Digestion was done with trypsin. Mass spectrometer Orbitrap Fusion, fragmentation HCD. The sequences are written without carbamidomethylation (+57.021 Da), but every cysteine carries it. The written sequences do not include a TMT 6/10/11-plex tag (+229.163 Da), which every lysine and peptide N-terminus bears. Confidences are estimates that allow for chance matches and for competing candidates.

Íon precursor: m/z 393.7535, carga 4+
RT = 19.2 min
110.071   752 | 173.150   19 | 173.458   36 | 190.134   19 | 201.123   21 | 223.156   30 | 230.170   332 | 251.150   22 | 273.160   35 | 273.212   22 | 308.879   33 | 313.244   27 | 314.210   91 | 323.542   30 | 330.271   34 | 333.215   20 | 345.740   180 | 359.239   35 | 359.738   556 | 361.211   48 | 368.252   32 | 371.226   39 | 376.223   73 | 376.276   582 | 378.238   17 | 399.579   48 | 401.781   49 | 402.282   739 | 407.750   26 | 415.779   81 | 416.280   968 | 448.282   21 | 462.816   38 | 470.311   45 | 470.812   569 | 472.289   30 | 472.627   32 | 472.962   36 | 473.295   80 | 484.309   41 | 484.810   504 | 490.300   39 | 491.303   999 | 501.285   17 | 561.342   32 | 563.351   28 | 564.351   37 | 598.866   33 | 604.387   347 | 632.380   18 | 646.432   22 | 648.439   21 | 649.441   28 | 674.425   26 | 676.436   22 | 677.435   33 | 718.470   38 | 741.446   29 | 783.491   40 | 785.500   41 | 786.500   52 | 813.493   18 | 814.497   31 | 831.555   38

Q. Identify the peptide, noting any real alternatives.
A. MKLHLDK (confidence 99%)

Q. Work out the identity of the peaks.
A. y2 = 491.303 | b3++ = 416.280 | H immonium = 110.071 | y1 = 376.276 | b2++ = 359.738 | b4++ = 484.810 | y3 = 604.387 | cleaved tag = 230.170 | y2-H2O = 473.295 | p++ = 786.500 | b1 = 361.211 | b6+++ = 399.579 | y4++ = 371.226 | b2 = 718.470 | b3 = 831.555 | b6++ = 598.866 | b4+++ = 323.542 | internal LH-CO = 223.156 | y4 = 741.446 | internal LH = 251.150 | a1 = 333.215

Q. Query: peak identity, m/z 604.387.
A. The annotation at m/z 604.387 is y3, which stands for the last 3 residues (LDK), charge 1+.